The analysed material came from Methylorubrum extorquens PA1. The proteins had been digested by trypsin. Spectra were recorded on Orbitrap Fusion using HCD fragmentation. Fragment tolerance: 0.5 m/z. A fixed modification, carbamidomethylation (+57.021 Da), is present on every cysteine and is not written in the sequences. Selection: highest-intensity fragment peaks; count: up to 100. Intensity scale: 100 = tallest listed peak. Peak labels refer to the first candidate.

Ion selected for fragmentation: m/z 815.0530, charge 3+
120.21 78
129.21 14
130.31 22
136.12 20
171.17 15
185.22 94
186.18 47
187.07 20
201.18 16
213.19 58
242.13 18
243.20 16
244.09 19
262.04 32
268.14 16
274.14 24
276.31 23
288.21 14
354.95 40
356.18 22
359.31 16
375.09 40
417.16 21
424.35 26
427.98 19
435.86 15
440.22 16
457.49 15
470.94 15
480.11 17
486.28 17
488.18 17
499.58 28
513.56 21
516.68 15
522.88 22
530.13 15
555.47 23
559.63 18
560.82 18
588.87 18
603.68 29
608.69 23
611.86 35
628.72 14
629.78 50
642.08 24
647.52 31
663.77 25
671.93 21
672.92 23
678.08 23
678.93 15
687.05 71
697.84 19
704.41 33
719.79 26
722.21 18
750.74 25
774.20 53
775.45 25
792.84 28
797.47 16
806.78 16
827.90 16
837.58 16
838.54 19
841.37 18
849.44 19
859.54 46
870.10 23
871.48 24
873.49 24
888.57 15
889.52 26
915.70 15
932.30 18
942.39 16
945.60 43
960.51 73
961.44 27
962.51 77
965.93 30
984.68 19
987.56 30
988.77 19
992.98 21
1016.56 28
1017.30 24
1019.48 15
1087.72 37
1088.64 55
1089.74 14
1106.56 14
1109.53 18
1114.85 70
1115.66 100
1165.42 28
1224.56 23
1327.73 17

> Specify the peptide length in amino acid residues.
Length: 23 residues.

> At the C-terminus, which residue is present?
Lysine, written K.

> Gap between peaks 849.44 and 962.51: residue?
The gap comes to 113.07. The residue that fits is leucine or isoleucine (L/I), residue mass 113.08.

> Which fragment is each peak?
244.09 y2 +PK | 687.05 y7 | 774.20 y8 +S | 889.52 y9 +D | 960.51 y10 +A | 201.18 b2 +AE | 849.44 b8 | 962.51 b9 +I | 1109.53 b10 +F | 555.47 b10++ | 942.39 y10-H2O or y18-H2O++ | 120.21 immonium F | 961.44 y10 isotope

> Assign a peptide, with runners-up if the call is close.
AEDPEHGLIFNFLADSPDSSGPK
Est. probability: 0.99

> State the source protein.
Zinc-ribbon domain-containing protein (TK0001_3289, A0A2N9ARC5), residues 132 to 154; number of other genes with the same peptide: 2.

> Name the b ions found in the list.
b2, b8, b9 and b10.

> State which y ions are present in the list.
y2, y7, y8, y9 and y10.

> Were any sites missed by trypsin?
The peptide contains none.